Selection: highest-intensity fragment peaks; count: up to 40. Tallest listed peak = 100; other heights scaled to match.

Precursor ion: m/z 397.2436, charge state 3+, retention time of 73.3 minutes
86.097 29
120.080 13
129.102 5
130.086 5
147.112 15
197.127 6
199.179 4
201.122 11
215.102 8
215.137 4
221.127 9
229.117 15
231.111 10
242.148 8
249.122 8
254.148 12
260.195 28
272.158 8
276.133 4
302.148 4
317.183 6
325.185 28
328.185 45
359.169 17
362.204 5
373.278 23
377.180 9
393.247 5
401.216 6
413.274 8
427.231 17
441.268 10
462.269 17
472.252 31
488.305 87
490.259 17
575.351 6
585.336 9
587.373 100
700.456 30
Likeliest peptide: AGLTFLVDLIK - 99%
PTMs: none | Theoretical neutral mass: 1188.7118 Da | Precursor mass error: -2.4 ppm | Backbone bonds with an ion: 7 of 10 | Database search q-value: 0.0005 | Protein: Maltose/maltodextrin-binding periplasmic protein (malE, P0AEX9) | Precursor neutral mass: 1188.709 Da | Residues the ladder does not order: A1-L3, T4-F5
Peaks accounted for:
mz,ion
147.112,y1
260.195,y2
373.278,y3
488.305,y4
587.373,y5
700.456,y6
242.148,b3
490.259,b5
129.102,y1-H2O
130.086,y1-NH3
325.185,b4-H2O
472.252,b5-H2O
585.336,b6-H2O
462.269,a5
197.127,internal LT-H2O
201.122,internal DL-CO
215.102,internal VD
215.137,internal LT
221.127,internal TF-CO
229.117,internal DL
231.111,internal TF-H2O
249.122,internal TF
254.148,internal GLT-H2O
272.158,internal GLT
328.185,internal LVD
362.204,internal LTF
441.268,internal LVDL
86.097,Imm-L/I
120.080,Imm-F

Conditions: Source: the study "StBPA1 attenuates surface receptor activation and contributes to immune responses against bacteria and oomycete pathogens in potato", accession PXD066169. Organism of origin: Solanum tuberosum. Peptides were produced with trypsin as the protease. The instrument was Q Exactive.